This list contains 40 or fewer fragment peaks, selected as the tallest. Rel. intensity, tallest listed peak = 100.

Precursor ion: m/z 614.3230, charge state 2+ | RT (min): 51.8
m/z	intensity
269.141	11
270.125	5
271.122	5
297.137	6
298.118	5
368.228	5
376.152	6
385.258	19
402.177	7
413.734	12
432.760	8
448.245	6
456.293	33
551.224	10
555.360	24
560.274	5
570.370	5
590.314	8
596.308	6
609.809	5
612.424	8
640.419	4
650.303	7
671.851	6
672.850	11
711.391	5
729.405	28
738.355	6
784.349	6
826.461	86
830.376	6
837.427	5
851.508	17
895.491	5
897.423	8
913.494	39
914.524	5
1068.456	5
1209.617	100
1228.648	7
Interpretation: QWSPC[Propionamide]VAPLR
Match probability: 99%
Modifications: propionamide on C5; Precursor error: +6.9 ppm; Explained intensity: 50%; Backbone bonds with an ion: 6 of 9; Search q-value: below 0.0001
Assignments: 826.461 -> y7+ | 913.494 -> y8+ | 456.293 -> y4+ | 729.405 -> y6+ | 555.360 -> y5+ | 385.258 -> y3+ | 413.734 -> y7++ | 402.177 -> b3+ | 297.137 -> b2-H2O+ | 448.245 -> y8-H2O++ | 298.118 -> b2-NH3+ | 895.491 -> y8-H2O+ | 368.228 -> y3-NH3+

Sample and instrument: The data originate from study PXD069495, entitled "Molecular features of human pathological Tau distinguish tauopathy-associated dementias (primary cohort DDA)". Derived from Homo sapiens. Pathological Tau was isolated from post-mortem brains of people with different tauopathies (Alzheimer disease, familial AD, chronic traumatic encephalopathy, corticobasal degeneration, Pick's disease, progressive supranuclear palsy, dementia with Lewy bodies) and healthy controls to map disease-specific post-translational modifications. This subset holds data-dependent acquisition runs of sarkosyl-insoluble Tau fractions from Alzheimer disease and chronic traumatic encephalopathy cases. Experimental condition: material: cerebral cortex; clinical group: chronic traumatic encephalopathy; extract: sarkosyl-insoluble fraction. Digestion enzyme: trypsin. Tandem mass spectra were obtained on timsTOF Pro.